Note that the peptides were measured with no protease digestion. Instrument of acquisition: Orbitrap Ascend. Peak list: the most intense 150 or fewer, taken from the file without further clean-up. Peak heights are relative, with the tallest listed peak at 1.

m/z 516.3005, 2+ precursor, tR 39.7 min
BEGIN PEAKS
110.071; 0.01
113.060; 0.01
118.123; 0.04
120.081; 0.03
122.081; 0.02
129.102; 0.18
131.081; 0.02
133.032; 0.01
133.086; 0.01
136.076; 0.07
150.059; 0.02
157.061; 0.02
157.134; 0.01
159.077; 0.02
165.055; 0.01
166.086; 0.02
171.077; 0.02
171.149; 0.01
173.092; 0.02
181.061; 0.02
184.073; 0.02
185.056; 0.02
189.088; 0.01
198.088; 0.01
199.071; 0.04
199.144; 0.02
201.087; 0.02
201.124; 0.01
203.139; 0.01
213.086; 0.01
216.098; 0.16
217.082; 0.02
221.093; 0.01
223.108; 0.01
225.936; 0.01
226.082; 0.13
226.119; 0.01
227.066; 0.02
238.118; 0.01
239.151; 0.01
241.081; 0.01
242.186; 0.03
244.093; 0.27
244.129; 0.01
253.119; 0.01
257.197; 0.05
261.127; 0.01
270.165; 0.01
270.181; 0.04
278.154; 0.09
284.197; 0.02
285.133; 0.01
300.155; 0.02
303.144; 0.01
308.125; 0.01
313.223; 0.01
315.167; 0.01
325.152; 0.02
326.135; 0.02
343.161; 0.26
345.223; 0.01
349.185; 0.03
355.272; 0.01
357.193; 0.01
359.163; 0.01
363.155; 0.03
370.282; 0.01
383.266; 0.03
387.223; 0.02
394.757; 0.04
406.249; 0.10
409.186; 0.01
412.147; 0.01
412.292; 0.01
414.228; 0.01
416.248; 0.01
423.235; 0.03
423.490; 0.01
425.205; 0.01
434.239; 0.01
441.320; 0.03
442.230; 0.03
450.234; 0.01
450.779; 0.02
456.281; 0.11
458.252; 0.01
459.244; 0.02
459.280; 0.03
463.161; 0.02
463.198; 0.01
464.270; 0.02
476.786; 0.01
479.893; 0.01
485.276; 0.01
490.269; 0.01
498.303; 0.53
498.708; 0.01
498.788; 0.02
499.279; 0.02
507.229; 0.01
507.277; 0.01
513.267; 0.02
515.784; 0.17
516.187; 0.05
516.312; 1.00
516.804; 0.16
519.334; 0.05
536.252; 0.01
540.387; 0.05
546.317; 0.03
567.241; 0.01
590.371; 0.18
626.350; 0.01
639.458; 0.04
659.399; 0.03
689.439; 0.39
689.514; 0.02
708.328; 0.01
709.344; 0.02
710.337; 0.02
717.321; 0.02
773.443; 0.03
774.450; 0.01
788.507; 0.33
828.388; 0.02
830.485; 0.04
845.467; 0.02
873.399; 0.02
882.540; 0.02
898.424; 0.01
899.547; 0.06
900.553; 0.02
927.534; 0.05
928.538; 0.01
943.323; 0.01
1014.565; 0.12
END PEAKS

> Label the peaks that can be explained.
689.439 y6, 788.507 y7, 244.093 b2, 343.161 b3, 590.371 y5, 216.098 a2, 226.082 b2-H2O, 406.249 y3, 278.154 y2, 899.547 y8-H2O, 257.197 internal KK, 519.334 y4, 394.757 y7++, 270.181 internal VVA, 242.186 internal IK, 442.230 b4, 441.320 internal AIKK, 459.280 y8++, 383.266 internal VVAI, 513.267 b5, 900.553 y8-H2O isotope, 227.066 b2-NH3, 150.059 y1, 284.197 internal VAI, 326.135 b3-NH3, 882.540 b8, 199.144 internal VV, 325.152 b3-H2O, 345.223 y6++, 261.127 y2-NH3, 171.149 internal VV-CO, 370.282 internal IKK, 412.292 internal VAIK, 626.350 b6, 485.276 a5, 313.223 internal AIK, 425.205 b4-NH3, 315.167 a3

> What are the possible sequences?
NEVVAIKKM
Match confidence: firm, 99%
Lower-ranked matches: n/a